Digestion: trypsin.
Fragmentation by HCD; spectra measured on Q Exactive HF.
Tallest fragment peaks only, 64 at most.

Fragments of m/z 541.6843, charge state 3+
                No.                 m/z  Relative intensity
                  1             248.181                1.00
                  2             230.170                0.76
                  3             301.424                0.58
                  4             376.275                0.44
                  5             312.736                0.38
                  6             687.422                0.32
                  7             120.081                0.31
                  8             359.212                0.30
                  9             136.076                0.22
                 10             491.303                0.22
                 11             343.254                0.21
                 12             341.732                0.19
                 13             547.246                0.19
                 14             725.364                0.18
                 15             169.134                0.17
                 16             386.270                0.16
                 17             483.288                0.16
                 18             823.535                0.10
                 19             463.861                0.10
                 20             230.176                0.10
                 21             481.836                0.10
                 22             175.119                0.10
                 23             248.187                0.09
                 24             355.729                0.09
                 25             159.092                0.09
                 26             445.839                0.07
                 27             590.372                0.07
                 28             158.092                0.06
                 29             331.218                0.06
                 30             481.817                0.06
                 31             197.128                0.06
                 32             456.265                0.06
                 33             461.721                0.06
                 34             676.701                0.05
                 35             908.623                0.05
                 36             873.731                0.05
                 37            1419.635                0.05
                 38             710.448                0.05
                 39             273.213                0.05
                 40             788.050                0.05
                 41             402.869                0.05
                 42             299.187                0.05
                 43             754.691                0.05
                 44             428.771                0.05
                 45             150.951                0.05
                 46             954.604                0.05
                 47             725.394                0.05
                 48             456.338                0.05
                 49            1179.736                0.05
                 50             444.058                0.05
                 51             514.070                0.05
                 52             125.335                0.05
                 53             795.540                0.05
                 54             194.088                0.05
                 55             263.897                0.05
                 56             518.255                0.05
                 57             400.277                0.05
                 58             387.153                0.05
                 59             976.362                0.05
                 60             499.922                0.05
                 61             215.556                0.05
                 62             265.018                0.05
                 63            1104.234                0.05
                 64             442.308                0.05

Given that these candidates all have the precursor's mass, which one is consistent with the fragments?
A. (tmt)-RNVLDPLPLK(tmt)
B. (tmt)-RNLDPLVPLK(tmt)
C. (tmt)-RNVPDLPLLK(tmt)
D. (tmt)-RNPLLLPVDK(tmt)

D, that is, (tmt)-RNPLLLPVDK(tmt). Ion types: b and y; matched: 2 for A, 2 for B, 2 for C and 9 for D.

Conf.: 99%
Fragment annotation: 230.170 tag ion; 299.187 b3^2; 355.729 b4^2; 376.275 y1; 386.270 b1; 483.288 b2-17; 491.303 y2; 590.372 y3; 687.422 y4; 710.448 b4; 795.540 a5; 823.535 b5